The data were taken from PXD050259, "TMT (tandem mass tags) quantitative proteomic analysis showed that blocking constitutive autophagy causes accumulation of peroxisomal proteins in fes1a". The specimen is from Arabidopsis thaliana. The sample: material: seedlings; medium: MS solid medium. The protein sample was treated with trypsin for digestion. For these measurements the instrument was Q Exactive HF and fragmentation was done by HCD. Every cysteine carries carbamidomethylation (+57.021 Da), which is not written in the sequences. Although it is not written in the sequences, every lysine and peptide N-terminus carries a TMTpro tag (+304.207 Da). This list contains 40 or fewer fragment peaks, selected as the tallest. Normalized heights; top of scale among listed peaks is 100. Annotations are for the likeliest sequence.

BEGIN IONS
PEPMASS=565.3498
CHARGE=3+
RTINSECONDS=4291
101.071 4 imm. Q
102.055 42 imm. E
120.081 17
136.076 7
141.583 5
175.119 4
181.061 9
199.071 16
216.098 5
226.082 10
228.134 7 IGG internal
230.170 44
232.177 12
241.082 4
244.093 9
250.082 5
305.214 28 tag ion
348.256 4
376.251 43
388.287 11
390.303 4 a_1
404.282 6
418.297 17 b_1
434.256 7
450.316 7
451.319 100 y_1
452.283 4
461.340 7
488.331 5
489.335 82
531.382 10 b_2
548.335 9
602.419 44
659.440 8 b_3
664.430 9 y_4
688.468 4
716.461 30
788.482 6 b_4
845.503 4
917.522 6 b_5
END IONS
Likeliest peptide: ILQEEIGGVK 99%
Formula: C64[13C]14H134N14[15N]4O22
Calculated monoisotopic mass: 1693.0271 Da
Intensity explained: 37%
Cleavages seen: 7 of 9
Order taken from the database: G7-V9